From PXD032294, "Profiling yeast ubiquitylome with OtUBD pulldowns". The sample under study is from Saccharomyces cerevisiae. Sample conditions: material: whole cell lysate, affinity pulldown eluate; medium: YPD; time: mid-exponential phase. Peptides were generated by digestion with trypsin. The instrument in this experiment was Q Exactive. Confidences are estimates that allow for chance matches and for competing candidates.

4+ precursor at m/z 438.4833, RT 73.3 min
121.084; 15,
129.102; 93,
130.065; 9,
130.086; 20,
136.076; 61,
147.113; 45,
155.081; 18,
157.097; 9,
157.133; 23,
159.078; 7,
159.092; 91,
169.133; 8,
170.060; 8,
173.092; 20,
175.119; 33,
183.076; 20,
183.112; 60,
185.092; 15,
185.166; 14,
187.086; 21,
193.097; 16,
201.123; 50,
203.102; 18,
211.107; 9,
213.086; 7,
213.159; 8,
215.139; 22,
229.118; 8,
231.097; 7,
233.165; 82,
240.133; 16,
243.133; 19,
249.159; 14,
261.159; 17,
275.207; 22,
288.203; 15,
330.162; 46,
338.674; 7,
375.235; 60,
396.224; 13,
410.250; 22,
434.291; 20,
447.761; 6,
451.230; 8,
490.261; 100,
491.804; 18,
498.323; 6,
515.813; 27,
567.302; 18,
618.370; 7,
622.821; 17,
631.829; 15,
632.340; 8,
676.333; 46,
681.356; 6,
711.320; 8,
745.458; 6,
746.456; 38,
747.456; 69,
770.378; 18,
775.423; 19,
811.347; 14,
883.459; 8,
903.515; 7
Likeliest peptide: FIEVETEKEELEKK (confidence 99%)
Mods: none
Monoisotopic mass: 1749.9036 Da
Mass error: +0.3 ppm
Explained intensity: 23%
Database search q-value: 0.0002
From protein: 25S rRNA (adenine(645)-N(1))-methyltransferase (RRP8, P38961)
Location: 360-373
Fragment ions: 147.113 y1, 275.207 y2, 775.423 y6, 903.515 y7, 567.302 y9^2+, 631.829 y10^2+, 681.356 y11^2+, 261.159 b2, 129.102 y1-18, 130.086 y1-17, 622.821 y10-18^2+, 233.165 a2